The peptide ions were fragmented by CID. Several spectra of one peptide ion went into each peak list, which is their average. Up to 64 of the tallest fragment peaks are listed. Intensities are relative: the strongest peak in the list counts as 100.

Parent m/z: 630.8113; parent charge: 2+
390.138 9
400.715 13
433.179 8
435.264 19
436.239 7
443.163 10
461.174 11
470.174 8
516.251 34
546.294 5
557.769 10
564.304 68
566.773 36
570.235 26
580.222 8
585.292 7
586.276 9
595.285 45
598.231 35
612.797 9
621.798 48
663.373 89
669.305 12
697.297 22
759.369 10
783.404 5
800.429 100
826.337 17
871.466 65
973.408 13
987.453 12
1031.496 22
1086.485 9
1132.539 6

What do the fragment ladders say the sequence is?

Neutral precursor mass: 1259.608 Da, from m/z 630.8113 at charge 2+.

y series, C-terminal residue first, counted from water plus a proton (19.018):
y? 435.264: +416.246 = a gap of unknown composition
y? 564.304: +129.040 = E
y? 663.373: +99.069 = V
y? 800.429: +137.056 = H
y? 871.466: +71.037 = A
y? 1031.496: +160.030 = a gap (could be C + G, in either order)
y? 1132.539: +101.043 = T
Between the last y ion and the whole peptide (MH+): 128.08 = a gap (could be K, or Q, or A + G, in either order)

b ions in order from the N-terminus, measured from a proton (1.007):
b? 390.138: +389.131 = a gap of unknown composition
b? 461.174: +71.036 = A
b? 598.231: +137.057 = H
b? 697.297: +99.066 = V
b? 826.337: +129.040 = E
b? 973.408: +147.071 = F
b? 1086.485: +113.077 = L/I
From the final b ion to the whole peptide (MH+ minus water): 156.12 = R

Sequence with mass gaps: <128.08>T<160.030>AHVEFLR. Each L may be isoleucine.

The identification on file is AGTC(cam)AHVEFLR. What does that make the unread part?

Gap 128.08 -> AG (128.059)
Gap 160.030 -> C(cam) (160.031)
Its calculated mass is 1259.608 Da, and the precursor gives 1259.608.

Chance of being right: 99%
Peak labels:
435.264: y3
564.304: y4
663.373: y5
800.429: y6
400.715: y6++
871.466: y7
436.239: y7++
1031.496: y8
516.251: y8++
1132.539: y9
566.773: y9++
595.285: y10++
390.138: b4
461.174: b5
598.231: b6
697.297: b7
826.337: b8
973.408: b9
1086.485: b10
546.294: y4-H2O
783.404: y6-NH3
557.769: y9-H2O++
586.276: y10-H2O++
443.163: b5-H2O
580.222: b6-H2O
433.179: a5
570.235: a6
669.305: a7
621.798: precursor-H2O++
470.174: internal TC(cam)AH